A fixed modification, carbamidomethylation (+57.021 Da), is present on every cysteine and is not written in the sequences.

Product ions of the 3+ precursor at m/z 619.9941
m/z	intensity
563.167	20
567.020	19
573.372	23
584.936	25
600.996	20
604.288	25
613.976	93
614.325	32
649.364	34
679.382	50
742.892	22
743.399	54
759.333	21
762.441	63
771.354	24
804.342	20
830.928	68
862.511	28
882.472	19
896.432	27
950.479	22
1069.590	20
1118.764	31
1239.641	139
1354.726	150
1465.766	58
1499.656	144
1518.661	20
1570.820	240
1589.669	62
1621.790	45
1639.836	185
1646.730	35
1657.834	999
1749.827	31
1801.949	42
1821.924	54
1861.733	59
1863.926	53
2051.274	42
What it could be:
#1 SLSSEN[+0.9840]GIAHVLNSSLTK (35%)
#2 something else (65%)
Precursor neutral mass: 1856.960 Da
Peak labels:
m/z 613.976: prec-H2O+++
m/z 614.325: prec-NH3+++
m/z 649.364: y6
m/z 762.441: y7
m/z 771.354: b8-H2O
m/z 1069.590: y10
m/z 1354.726: y13
m/z 1465.766: y14-H2O
m/z 1570.820: y15
m/z 1639.836: y16-H2O
m/z 1657.834: y16

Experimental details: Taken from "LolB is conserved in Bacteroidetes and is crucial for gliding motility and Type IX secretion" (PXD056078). Species sampled: Flavobacterium johnsoniae. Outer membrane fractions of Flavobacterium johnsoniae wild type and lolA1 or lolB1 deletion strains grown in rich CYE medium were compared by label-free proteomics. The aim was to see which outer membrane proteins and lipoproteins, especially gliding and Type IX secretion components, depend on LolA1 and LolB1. Peptides were produced with trypsin as the protease. Instrument used: timsTOF Pro.